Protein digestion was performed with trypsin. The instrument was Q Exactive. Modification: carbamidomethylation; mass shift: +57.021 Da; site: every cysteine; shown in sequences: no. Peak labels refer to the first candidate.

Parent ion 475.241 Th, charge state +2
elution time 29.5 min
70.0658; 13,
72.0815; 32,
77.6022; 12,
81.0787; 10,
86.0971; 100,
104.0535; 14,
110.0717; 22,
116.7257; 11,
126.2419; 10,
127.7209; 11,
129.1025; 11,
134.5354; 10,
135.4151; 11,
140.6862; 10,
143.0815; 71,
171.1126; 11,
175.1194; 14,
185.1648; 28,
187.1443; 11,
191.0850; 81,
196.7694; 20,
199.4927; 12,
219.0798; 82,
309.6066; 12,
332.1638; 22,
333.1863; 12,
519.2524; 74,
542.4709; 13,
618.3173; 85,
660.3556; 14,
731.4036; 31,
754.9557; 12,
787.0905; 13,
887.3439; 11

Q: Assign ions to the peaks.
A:
* 175.1194 = y_1
* 333.1863 = y_3
* 519.2524 = y_5
* 618.3173 = y_6
* 731.4036 = y_7
* 219.0798 = b_2
* 332.1638 = b_3
* 191.0850 = a_2
* 72.0815 = imm(V)
* 86.0971 = imm(L/I)
* 104.0535 = imm(M)

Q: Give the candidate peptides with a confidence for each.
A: SMIVGESAR
How sure: 0.98

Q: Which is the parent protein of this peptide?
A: Acyl-coenzyme A oxidase (acox1, A0A8C4HZJ5), residues 289 to 297.